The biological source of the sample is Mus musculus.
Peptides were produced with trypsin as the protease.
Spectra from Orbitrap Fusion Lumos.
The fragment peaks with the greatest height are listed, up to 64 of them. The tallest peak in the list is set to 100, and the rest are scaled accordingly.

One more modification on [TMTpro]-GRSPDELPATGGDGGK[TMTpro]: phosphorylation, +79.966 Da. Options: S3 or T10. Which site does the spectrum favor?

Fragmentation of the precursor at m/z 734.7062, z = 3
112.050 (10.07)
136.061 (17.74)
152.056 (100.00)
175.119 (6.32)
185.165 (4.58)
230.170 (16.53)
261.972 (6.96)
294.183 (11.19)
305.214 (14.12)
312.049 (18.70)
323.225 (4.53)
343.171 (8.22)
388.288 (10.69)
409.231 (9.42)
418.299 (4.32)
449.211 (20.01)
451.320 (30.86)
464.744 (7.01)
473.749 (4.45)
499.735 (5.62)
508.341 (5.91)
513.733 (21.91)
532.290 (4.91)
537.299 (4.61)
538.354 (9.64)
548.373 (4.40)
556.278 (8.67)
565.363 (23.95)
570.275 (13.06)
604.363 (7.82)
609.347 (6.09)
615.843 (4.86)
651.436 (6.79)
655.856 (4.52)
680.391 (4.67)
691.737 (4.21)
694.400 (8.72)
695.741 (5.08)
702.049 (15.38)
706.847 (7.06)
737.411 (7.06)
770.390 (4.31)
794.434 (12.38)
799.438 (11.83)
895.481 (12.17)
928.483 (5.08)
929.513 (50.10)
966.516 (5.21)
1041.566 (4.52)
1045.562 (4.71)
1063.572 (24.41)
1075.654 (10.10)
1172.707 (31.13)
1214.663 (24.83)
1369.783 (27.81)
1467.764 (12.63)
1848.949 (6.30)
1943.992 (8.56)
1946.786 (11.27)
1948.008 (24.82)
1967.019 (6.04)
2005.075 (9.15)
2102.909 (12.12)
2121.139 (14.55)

The signal assigned to b5++ at 449.211, b6++ at 513.733 and y9 at 1063.572 is compatible with S3 and not with T10. The modification is located at S3, i.e. [TMTpro]-GRS[Phospho]PDELPATGGDGGK[TMTpro].

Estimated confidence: near certain
Fragment matches: b3-H3PO4++ 294.183, whole tag 305.214, b3++ 343.171, b5++ 449.211, y1 451.320, b6-H3PO4++ 464.744, y2 508.341, b6++ 513.733, y9++ 532.290, y3 565.363, b7++ 570.275, b10-H3PO4++ 655.856, y4 680.391, parent-H3PO4+++ 702.049, y5 737.411, b13-H3PO4++ 770.390, y6 794.434, b5-H3PO4 799.438, y7 895.481, b6-H3PO4 928.483, y8 966.516, b7-H3PO4 1041.566, y9-H2O 1045.562, y9 1063.572